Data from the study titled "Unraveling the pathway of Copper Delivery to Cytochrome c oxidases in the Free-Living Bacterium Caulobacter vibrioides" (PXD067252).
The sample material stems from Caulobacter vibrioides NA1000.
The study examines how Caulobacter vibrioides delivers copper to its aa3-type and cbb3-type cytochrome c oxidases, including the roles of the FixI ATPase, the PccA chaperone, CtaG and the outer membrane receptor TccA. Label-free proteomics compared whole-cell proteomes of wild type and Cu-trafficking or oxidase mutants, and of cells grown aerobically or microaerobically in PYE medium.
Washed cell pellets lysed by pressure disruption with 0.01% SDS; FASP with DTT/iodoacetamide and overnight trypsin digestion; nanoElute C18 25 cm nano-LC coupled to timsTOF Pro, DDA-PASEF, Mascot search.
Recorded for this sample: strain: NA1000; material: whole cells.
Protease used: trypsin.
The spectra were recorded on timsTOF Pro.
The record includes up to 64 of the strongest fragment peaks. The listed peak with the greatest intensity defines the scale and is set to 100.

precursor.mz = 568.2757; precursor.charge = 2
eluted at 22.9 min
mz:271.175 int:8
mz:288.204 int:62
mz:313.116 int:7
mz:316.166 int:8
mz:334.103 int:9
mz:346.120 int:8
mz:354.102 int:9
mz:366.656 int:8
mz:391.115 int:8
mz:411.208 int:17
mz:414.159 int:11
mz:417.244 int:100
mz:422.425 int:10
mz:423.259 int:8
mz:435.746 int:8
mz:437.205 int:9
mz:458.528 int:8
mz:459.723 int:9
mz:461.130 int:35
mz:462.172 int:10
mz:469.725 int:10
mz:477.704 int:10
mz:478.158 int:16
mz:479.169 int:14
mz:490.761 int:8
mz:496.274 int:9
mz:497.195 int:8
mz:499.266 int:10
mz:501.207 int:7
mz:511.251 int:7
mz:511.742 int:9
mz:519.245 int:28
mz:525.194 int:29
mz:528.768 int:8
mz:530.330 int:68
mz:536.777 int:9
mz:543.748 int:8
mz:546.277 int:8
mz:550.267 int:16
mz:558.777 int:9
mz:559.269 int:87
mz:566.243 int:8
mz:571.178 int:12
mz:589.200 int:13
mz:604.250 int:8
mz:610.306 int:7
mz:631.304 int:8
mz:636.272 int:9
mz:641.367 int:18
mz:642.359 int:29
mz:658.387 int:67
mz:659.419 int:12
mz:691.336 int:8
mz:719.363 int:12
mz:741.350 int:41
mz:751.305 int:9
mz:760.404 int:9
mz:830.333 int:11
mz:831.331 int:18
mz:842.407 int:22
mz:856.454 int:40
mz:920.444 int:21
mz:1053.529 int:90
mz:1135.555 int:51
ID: QSDM[+15.9949]QIELR, 99%
Modifications: oxidation on M4 | Elemental formula: C45H78N14O18S | Calculated monoisotopic mass: 1134.5339 Da | Mass error: +2.6 ppm | Explained intensity: 45% | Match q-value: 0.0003 | Protein: UDP-N-acetylglucosamine 4,6-dehydratase (CCNA_00233, A0A0H3C4S3) | Residues: 52-60 | Measured neutral mass: 1134.537 Da | Residues whose order the peaks leave open: Q1-S2, D3-M4, L8-R9
Marked peaks:
y3	417.244
precursor-H2O^2+	559.269
y4	530.330
y5	658.387
y2	288.204
y7-CH4SO	856.454
b4-NH3	461.130
y7	920.444
y5-NH3	641.367
b4	478.158
b5-NH3	589.200
b4-CH4SO	414.159
b7-H2O	830.333
y2-NH3	271.175
b3-H2O	313.116